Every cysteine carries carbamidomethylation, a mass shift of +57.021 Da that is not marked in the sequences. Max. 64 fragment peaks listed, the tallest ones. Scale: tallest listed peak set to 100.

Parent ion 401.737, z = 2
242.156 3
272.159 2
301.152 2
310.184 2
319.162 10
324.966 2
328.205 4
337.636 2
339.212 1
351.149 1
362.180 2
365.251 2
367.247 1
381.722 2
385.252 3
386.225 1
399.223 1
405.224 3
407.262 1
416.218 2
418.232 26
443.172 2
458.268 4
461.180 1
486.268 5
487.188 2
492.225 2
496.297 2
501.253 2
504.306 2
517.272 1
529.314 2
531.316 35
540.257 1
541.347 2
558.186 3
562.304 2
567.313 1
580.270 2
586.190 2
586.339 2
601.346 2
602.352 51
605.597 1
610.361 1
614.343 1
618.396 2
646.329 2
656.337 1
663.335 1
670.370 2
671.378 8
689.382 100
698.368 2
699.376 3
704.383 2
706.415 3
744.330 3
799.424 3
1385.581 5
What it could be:
- LSALVDGK (prob. 0.50)
- ISALVDGK (prob. 0.50)
These differ only by I and L, which have the same mass.
Observed mass: 801.459 Da
Peak annotations for the first candidate: y3 at 319.162, y4 at 418.232, y5 at 531.316, y6 at 602.352, y7 at 689.382, b3 at 272.159, b4 at 385.252, y3-H2O at 301.152, y7-H2O at 671.378, internal-ALVD at 399.223

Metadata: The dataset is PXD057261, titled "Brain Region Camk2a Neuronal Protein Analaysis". Organism: Mus musculus. Experimental condition: extract: BONCAT-labelled protein enrichment (DBCO beads). The protein sample was treated with trypsin for digestion. The experiment used timsTOF Pro as its mass spectrometer.